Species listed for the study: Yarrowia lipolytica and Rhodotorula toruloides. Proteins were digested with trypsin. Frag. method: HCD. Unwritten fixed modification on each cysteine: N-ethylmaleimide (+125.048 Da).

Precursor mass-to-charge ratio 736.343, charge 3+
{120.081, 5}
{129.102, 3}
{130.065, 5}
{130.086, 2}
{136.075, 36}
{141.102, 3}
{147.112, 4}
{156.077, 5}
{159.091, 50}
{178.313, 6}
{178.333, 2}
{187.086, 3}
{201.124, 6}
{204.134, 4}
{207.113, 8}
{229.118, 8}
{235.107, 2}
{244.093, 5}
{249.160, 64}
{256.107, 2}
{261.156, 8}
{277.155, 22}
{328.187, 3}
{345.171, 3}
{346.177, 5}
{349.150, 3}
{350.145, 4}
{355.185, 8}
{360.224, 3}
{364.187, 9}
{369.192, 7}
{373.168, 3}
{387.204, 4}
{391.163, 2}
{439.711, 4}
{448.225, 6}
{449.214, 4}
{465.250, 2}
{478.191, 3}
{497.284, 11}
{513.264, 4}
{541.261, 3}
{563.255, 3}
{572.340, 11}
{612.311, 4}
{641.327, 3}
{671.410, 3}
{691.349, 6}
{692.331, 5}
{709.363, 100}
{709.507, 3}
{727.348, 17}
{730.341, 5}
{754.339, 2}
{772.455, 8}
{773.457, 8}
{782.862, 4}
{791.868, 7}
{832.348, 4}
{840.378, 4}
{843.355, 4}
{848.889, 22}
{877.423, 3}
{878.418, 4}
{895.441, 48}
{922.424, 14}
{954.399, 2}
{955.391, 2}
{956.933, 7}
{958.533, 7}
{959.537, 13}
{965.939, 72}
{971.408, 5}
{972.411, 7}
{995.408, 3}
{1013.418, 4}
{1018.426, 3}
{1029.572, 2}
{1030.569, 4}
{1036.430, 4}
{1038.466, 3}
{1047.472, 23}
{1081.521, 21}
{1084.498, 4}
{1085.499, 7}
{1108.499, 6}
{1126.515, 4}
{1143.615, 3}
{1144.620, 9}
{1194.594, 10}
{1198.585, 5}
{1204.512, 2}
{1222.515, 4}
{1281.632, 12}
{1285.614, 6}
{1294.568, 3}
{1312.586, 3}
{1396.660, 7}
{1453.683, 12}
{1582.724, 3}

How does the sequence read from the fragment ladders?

Precursor (3+) at m/z 736.343: neutral mass 2206.007 Da.

y ions read from the C-terminal end; the starting point is water plus a proton (19.018):
y1 147.112: +128.094 = K
y2 261.156: +114.044 = N
y3 360.224: +99.068 = V
y4 497.284: +137.060 = H
y5 612.311: +115.027 = D
y6 709.363: +97.052 = P
y7 895.441: +186.078 = W
y8 1081.521: +186.080 = W
y9 1194.594: +113.073 = L/I
y10 1281.632: +87.038 = S
y11 1396.660: +115.028 = tentatively D
y12 1453.683: +57.023 = G
y13 1582.724: +129.041 = E
The whole peptide (MH+) lies 624.29 above the last y ion, matching a stretch of undetermined residues

b ladder, read from the N-terminal end, beginning with a proton (1.007):
b2 277.155: +276.148 = a gap consistent with L/I + Y
b3 364.187: +87.032 = S
b? 754.339: +390.152 = a stretch of undetermined residues
b? 1013.418: +259.079 = a stretch of undetermined residues
b? 1126.515: +113.097 = L/I
b? 1312.586: +186.071 = W

b 364.187 plus y 1582.724 differs from the neutral mass plus two protons by 261.11 = a gap consistent with F + N

The steps fix <gap 276.148>S<gap 261.11>EG<gap 115.028>SLWWPDHVNK, where a mass stands for residues that they leave open. Each L may be isoleucine.

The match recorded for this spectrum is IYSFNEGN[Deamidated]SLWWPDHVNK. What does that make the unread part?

- IY: calculated 276.147, observed 276.148
- FN: calculated 261.111, observed 261.11
- N[Deamidated]: calculated 115.027, observed 115.028
Calculated mass 2206.012 Da; observed 2206.007 Da.

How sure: confident, 99%
Ions assigned: imm F = 120.081 | y1-H2O = 129.102 | y1-NH3 = 130.086 | imm Y = 136.075 | y1 = 147.112 | imm W = 159.091 | internal-SL = 201.124 | internal-SF-CO = 207.113 | internal-SF = 235.107 | internal-NE = 244.093 | a2 = 249.160 | y2 = 261.156 | b2 = 277.155 | internal-WW-CO = 345.171 | b3-H2O = 346.177 | internal-SFN = 349.150 | internal-PDH = 350.145 | y6 2+ = 355.185 | y3 = 360.224 | b3 = 364.187 | internal-SLW-H2O = 369.192 | internal-WW = 373.168 | internal-SLW = 387.204 | internal-FNE = 391.163 | y7-NH3 2+ = 439.711 | y7 2+ = 448.225 | internal-PDHV = 449.214 | internal-SFNE = 478.191 | y4 = 497.284 | y8 2+ = 541.261 | internal-PDHVN = 563.255 | y5 = 612.311 | y10 2+ = 641.327 | y6-H2O = 691.349 | y6-NH3 = 692.331 | y6 = 709.363 | y12 2+ = 727.348 | precursor-H2O 3+ = 730.341 | b6 = 754.339 | y13-H2O 2+ = 782.862 | y13 2+ = 791.868 | y14-NH3 2+ = 840.378 | y14 2+ = 848.889 | y7-H2O = 877.423 | y7-NH3 = 878.418 | y7 = 895.441 | y15 2+ = 922.424 | y16-H2O 2+ = 956.933 | y16 2+ = 965.939 | b9-H2O = 995.408 | b9 = 1013.418 | y17-H2O 2+ = 1038.466 | y17 2+ = 1047.472 | y8 = 1081.521 | b10-H2O = 1108.499 | b10 = 1126.515 | y9 = 1194.594 | y10 = 1281.632 | b11-H2O = 1294.568 | b11 = 1312.586 | y11 = 1396.660 | y12 = 1453.683 | y13 = 1582.724